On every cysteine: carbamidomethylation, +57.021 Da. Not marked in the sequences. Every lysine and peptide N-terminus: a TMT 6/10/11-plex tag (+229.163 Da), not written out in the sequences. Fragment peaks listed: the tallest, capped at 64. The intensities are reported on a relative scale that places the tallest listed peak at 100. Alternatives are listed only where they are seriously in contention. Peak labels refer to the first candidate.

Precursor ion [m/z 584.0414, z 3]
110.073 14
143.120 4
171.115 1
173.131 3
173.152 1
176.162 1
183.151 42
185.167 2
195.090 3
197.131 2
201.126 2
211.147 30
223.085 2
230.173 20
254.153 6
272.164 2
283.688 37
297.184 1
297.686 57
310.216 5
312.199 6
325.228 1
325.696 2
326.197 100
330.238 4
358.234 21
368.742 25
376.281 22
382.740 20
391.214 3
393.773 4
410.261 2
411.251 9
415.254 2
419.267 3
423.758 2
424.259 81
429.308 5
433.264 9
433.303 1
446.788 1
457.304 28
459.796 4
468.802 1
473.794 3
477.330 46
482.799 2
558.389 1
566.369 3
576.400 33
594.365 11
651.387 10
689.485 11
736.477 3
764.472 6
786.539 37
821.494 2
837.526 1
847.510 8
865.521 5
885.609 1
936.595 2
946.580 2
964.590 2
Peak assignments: 110.07 H immonium; 143.12 int(GL-CO); 171.12 int(GL); 173.13 int(TV-CO); 183.15 int(PL-CO); 195.09 int(HG); 197.13 int(VP); 201.13 int(TV); 211.15 int(PL); 230.17 whole tag; 254.15 int(GLT-H2O); 272.16 int(GLT); 297.69 b3^2; 310.22 int(VPL); 326.20 b4^2; 330.24 a1; 358.23 b1; 376.28 y1; 382.74 b5^2; 393.77 y5^2; 424.26 b6-H2O^2; 429.31 a2; 433.26 b6^2; 457.30 b2; 473.79 b7-H2O^2; 477.33 y2; 482.80 b7^2; 558.39 y3-H2O; 566.37 a3; 576.40 y3; 594.37 b3; 651.39 b4; 689.49 y4; 736.48 a5; 764.47 b5; 786.54 y5; 837.53 a6; 847.51 b6-H2O; 865.52 b6; 885.61 y6; 936.60 a7; 946.58 b7-H2O; 964.59 b7
Peptide candidates:
  QVHGLTVPLVTK | confident
Intensity explained: 86%; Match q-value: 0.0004; Organism: Desulfitobacterium hafniense; Precursor neutral mass: 1749.102 Da

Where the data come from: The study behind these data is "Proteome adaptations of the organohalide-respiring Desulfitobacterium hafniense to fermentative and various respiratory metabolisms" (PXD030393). Taxonomy: Desulfitobacterium hafniense DCB-2. Experimental condition: strain: DCB-2; material: cells; extract: OFF-Gel peptide fraction; fraction: 12. Proteins were subjected to digestion with trypsin. Acquired on Orbitrap Fusion Lumos with HCD.